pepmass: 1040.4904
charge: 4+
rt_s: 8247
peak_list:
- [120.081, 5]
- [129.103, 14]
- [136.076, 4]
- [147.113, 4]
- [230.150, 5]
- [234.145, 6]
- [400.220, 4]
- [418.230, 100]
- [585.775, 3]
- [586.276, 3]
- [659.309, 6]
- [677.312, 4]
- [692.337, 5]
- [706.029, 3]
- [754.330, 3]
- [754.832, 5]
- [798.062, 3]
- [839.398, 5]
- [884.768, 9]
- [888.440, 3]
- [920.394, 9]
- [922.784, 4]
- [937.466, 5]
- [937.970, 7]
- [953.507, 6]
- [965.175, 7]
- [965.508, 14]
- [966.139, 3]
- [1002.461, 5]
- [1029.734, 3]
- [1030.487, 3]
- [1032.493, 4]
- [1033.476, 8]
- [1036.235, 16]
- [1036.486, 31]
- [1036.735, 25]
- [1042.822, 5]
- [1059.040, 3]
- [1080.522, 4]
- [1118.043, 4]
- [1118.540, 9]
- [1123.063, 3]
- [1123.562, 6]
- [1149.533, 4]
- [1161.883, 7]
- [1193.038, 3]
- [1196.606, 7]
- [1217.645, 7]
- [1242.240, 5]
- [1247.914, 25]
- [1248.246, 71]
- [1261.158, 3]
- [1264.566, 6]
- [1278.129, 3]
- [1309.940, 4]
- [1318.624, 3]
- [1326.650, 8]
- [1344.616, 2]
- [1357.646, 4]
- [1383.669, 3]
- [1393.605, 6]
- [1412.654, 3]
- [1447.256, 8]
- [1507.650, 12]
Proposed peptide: SGYRIDFYFDENPYFENKVLSKEFHLNESGDPSSK (prob. 99%)
PTMs: none | Chemical formula: C189H268N46O61 | Mass error: +1.0 ppm | Bonds covered: 22 of 34 | Organism: Homo sapiens | Measured neutral mass: 4157.932 Da | Order not fixed by the main ion series: S1-D6, N17-K18, L20-E23, S29-D31, P32-S33
Ion assignments:
y4 418.230
b31^3 isotope 1248.246
p-17^4 isotope 1036.486
p-17^4 2nd isotope 1036.735
b31^3 1247.914
p-17^4 1036.235
y1-18 129.103
b12 1507.650
y9 920.394
b27^3 1118.540
y23^3 884.768
y23^2 1326.650
y10 1033.476
y21^2 1196.606
y17^2 isotope 937.970
y12^2 659.309
y2 234.145
b10 1264.566
y20^2 isotope 1123.562
b11 1393.605
b25^3 1042.822
b8 1002.461
b12^2 isotope 754.832
b6 692.337
y17^2 937.466
immonium F 120.081
b7 839.398
immonium Y 136.076
y4-18 400.220
b26^3 1080.522
b9 1149.533
y1 147.113
y7 677.312
y24^3 922.784
b12^2 754.330
y11^2 isotope 586.276
y20^2 1123.063
y21^3 798.062
y11^2 585.775
y22^2 1278.129
y24^2 1383.669
y19^3 706.029
b23-18^2 1412.654
b19^2 1193.038

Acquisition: The biological material was derived from Homo sapiens. Proteins were cut into peptides with trypsin. Fragmentation was carried out by HCD.